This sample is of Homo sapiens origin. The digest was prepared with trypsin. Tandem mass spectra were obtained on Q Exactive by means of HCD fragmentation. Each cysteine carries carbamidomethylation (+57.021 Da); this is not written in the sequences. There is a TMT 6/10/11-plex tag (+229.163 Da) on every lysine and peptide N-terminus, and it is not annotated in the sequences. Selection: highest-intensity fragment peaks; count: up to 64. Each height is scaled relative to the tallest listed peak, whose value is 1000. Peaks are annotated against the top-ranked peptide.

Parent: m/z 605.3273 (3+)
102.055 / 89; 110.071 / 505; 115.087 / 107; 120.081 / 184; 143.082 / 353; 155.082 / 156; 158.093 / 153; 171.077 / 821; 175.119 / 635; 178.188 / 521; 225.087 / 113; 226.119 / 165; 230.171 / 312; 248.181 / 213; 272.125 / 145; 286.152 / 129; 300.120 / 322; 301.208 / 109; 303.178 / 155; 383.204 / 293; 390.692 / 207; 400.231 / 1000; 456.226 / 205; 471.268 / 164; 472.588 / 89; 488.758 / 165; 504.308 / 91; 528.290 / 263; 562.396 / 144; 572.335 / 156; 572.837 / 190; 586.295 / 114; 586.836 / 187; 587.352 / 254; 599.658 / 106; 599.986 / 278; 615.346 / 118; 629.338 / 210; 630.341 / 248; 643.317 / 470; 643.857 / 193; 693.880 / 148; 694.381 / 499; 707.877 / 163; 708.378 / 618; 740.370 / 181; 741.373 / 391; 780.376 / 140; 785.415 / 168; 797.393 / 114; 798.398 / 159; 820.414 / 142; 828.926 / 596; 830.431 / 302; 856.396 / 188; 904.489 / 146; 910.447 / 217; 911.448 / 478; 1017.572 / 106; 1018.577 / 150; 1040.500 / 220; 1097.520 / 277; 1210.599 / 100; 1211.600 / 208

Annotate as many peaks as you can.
[(102.06, "Imm-E"), (110.07, "Imm-H"), (120.08, "Imm-F"), (158.09, "y1-NH3"), (175.12, "y1"), (226.12, "int(PGA)"), (230.17, "whole tag"), (286.15, "y3-NH3"), (301.21, "b1"), (303.18, "y3"), (383.20, "y4-NH3"), (390.69, "y8(2+)"), (400.23, "y4"), (586.30, "y6"), (587.35, "b3-NH3"), (599.66, "precursor-NH3(3+)"), (643.32, "y7"), (707.88, "b11(2+)"), (780.38, "y8"), (904.49, "b6-NH3"), (1017.57, "b7-NH3"), (1210.60, "y12")]

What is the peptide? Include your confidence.
AFRPYGLHGGEPGAR
Conf.: 99%

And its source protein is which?
5-oxoprolinase (OPLAH, O14841), residues 1200 to 1214.

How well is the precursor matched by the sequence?
Against the calculated m/z of 605.3268, the error is +0.8 ppm.

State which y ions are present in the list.
y1, y3, y4, y6, y7, y8 and y12.

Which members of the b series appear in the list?
b1 and b11.